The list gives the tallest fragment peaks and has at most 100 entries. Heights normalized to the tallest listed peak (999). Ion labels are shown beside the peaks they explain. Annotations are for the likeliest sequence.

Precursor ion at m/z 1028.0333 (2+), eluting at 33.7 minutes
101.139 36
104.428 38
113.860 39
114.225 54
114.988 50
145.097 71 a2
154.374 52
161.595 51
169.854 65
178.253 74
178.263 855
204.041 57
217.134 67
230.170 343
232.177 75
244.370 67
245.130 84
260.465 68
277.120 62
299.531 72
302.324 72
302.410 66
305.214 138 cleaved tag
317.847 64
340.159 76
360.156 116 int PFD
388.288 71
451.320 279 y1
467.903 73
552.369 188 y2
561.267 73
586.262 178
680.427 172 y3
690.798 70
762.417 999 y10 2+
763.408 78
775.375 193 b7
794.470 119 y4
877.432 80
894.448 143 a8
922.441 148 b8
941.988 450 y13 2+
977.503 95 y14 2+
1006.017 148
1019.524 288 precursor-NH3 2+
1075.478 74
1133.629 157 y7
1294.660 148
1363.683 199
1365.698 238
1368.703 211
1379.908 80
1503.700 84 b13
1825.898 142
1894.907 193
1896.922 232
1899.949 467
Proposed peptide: TAPFDSRFPNQNQTK[+304.2071]
Confidence in the match: near certain
Modified residues: a TMTpro tag on K15; Molecular formula: C84[13C]7H140N24[15N]2O28; Calculated mass: 2054.0506 Da; Mass error: +0.7 ppm; Share of listed intensity explained: 41%; Cleavages seen: 9 of 14; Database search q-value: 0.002; From protein: Cytochrome c oxidase subunit 6B1 (Cox6b1, P56391); Position in protein: 14-28; Species: Mus musculus; Precursor neutral mass: 2054.052 Da; Residues whose order the peaks leave open: P3-D5, S6-R7, P9-Q11

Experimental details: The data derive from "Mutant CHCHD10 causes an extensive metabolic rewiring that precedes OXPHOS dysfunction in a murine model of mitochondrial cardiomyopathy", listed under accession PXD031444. organism=Mus musculus. Heart tissue was minced, homogenized and lysed in 9 M urea, 50 mM Tris pH 8 with phosphatase and protease inhibitors. LC-MS/MS was run on an Orbitrap Fusion Lumos. Proteins were proteolysed with trypsin. Data were collected with HCD fragmentation on Orbitrap Fusion Lumos.